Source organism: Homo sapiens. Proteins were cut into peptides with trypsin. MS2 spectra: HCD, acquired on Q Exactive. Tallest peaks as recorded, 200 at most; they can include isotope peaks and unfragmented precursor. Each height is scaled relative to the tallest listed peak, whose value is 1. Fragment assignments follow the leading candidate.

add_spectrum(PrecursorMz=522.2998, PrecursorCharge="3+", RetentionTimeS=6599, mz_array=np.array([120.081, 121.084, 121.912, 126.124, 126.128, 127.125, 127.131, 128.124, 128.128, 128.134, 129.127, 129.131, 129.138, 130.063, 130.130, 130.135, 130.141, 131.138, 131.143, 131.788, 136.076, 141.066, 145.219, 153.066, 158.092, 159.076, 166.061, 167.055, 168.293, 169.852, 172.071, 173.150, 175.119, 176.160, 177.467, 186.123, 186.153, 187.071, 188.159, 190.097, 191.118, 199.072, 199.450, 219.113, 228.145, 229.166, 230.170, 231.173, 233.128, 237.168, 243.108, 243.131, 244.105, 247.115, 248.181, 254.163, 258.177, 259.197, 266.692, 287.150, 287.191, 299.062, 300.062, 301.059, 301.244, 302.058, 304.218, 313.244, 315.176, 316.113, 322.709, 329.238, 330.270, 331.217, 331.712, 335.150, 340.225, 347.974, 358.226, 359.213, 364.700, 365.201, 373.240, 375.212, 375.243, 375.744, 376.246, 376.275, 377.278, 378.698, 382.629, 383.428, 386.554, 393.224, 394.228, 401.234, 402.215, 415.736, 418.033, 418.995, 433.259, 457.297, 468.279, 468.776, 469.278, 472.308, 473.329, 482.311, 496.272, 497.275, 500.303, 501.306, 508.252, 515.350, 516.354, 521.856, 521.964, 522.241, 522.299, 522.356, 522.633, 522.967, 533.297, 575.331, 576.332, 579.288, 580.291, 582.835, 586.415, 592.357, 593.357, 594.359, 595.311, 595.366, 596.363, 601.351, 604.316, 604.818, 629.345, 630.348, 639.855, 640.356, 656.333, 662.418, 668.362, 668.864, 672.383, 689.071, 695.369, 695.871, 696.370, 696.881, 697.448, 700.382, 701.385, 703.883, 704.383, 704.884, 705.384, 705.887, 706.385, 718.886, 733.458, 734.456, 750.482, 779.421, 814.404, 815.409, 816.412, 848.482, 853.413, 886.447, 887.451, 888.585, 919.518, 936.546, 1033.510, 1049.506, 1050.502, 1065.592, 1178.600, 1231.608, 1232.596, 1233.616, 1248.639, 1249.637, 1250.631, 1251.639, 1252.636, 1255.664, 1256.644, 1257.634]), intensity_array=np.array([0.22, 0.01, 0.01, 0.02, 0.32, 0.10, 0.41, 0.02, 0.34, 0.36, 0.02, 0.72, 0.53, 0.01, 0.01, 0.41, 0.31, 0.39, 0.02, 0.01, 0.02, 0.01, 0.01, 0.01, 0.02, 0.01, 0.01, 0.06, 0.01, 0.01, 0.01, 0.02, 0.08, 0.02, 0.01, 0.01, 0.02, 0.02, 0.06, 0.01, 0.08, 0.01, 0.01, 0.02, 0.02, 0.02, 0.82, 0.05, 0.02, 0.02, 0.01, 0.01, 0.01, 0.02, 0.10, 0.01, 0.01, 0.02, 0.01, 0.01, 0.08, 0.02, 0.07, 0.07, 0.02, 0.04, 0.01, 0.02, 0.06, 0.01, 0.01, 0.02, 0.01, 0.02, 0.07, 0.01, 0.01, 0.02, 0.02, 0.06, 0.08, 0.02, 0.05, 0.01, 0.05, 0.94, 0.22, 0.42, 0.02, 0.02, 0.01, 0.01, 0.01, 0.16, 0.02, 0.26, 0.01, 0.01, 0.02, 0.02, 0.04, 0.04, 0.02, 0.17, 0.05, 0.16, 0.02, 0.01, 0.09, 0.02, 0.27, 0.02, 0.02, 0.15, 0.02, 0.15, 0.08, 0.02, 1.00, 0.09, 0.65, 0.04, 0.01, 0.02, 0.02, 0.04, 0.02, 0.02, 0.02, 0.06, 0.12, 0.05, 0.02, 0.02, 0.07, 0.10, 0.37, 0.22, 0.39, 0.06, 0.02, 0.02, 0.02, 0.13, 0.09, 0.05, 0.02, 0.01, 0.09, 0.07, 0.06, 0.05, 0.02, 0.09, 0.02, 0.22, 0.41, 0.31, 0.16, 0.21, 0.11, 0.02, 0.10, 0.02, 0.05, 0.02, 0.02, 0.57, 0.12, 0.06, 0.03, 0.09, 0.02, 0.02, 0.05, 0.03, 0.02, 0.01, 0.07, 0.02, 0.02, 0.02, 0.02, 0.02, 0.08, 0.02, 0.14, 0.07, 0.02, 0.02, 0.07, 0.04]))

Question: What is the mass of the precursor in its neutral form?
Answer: Evaluating 3 × (m/z − 1.00728) gives 1563.878 Da.

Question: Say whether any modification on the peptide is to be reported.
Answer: Yes (a TMT 6/10/11-plex tag on the N-terminus and a TMT 6/10/11-plex tag on K10).

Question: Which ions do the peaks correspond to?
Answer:
ion	m/z
y_1 +K[TMT6plex]	376.275
y_2 2+ +R	266.692
y_3 2+ +F	340.225
y_4 +A	750.482
y_4 2+	375.744
y_5 2+ +D	433.259
y_6 +A	936.546
y_6 2+	468.776
y_7 +E	1065.592
y_7 2+	533.297
y_8 2+ +V	582.835
y_9 2+ +N	639.855
b_1 +[TMT6plex]-G	287.191
b_2 +N	401.234
b_3 +V	500.303
b_4 +E	629.345
b_5 +A	700.382
b_6 +D	815.409
b_7 +A	886.447
b_8 +F	1033.510
b_9 2+ +R	595.311
y_2-NH3	515.350
y_2-NH3 2+	258.177
y_3-NH3	662.418
y_3-NH3 2+	331.712
y_4-NH3	733.458
y_5-NH3	848.482
y_6-NH3	919.518
a_1	259.197
a_2	373.240
a_3	472.308
a_4	601.351
a_5	672.383
prec 3+	522.299
internal AD-CO	159.076
internal AD	187.071
internal AF-CO	191.118
internal AF	219.113
internal EAD	316.113
internal AFR	375.212
immonium F	120.081
whole tag	230.170
reporter ion	126.124
reporter ion	126.128
reporter ion	127.125
reporter ion	127.131
reporter ion	128.124
reporter ion	128.128
reporter ion	128.134
reporter ion	129.127
reporter ion	129.131
reporter ion	129.138
reporter ion	130.130
reporter ion	130.135
reporter ion	130.141
reporter ion	131.138
reporter ion	131.143
immonium F isotope	121.084
whole tag isotope	231.173
y_4 2+ isotope	376.246
y_1 isotope	377.278
y_6 2+ isotope	469.278
b_3 isotope	501.306
y_2-NH3 isotope	516.354
prec 3+ isotope	522.633
prec 3+ 2nd isotope	522.967
b_4 isotope	630.348
y_9 2+ isotope	640.356
b_5 isotope	701.385
y_4-NH3 isotope	734.456
b_6 isotope	816.412
b_7 isotope	887.451

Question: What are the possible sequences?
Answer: {"[TMT6plex]-GNVEADAFRK[TMT6plex]": "99%"}

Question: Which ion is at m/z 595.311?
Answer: m/z 595.311 is labelled b_9 2+, which refers to the first 9 residues (GNVEADAFR), charge 2+.